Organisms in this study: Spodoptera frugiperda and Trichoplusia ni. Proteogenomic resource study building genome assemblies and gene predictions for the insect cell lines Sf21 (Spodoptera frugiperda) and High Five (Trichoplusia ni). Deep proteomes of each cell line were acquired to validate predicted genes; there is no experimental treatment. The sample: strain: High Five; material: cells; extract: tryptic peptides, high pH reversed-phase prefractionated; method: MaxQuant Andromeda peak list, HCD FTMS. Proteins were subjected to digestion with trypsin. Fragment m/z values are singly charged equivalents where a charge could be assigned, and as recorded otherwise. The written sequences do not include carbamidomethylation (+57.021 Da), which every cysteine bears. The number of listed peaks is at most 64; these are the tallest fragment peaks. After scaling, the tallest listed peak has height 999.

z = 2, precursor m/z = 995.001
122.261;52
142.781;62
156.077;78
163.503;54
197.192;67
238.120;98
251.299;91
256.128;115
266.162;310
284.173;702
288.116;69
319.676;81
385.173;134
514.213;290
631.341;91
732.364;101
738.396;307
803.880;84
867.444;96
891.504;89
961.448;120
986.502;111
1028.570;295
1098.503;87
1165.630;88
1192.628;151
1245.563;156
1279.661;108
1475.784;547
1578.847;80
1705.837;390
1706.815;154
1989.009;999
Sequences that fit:
  PSAEEPVNHHFITFVHK [0.99]
Formula: C92H133N25O25
Explained intensity: 84%
Bond coverage: 10 of 16
Measured neutral mass: 1987.987 Da
Termini: one end was not made by the enzyme
Residues whose order the peaks leave open: P1-A3, P6-V7, I12-F14, H16-K17
Fragment annotation:
m/z 238.120: b3-H2O
m/z 256.128: b3
m/z 266.162: y2-H2O
m/z 284.173: y2
m/z 288.116: int. SAE
m/z 385.173: b4
m/z 514.213: b5
m/z 631.341: y10-H2O++
m/z 738.396: y12++
m/z 803.880: b14++
m/z 867.444: y14++
m/z 891.504: y7
m/z 961.448: b9
m/z 986.502: prec-NH3++
m/z 1028.570: y8
m/z 1098.503: b10
m/z 1165.630: y9
m/z 1245.563: b11
m/z 1279.661: y10
m/z 1475.784: y12
m/z 1705.837: b15
m/z 1989.009: prec